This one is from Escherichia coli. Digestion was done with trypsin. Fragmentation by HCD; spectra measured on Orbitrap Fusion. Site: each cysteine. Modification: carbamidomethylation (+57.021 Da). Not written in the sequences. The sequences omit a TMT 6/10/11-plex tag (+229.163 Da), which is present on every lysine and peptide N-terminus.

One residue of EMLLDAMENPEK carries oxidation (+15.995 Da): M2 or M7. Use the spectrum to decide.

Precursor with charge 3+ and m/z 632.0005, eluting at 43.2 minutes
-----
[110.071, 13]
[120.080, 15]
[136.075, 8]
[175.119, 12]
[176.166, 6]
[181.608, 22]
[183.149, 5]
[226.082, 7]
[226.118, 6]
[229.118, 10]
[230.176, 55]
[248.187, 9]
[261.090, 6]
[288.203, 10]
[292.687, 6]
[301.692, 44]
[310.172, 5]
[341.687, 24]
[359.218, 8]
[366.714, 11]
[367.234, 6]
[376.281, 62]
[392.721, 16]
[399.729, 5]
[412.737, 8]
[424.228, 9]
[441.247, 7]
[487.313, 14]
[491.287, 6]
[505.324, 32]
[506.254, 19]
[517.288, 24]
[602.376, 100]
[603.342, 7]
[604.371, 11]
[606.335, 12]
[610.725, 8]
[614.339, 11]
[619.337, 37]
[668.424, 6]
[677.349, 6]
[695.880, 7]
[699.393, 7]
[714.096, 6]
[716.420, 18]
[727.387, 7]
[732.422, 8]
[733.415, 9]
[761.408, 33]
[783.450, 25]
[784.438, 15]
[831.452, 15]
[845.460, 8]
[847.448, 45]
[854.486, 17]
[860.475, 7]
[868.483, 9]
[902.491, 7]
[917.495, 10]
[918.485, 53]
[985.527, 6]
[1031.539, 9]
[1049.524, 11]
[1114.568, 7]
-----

M2 bears the modification, and the peptide is EM[Oxidation]LLDAMENPEK. It is M2, and not M7, that fits b3 at 619.337, b5 at 847.448 and b6 at 918.485.

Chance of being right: 99%
Annotated peaks: 292.687 y3-H2O++, 301.692 y3++, 359.218 b1, 376.281 y1, 487.313 y2-H2O, 505.324 y2, 506.254 b2, 602.376 y3, 619.337 b3, 668.424 b4-CH4SO, 699.393 y4-NH3, 716.420 y4, 732.422 b4, 783.450 b5-CH4SO, 845.460 y5, 847.448 b5, 854.486 b6-CH4SO, 918.485 b6, 985.527 b7-CH4SO, 1049.524 b7, 1114.568 b8-CH4SO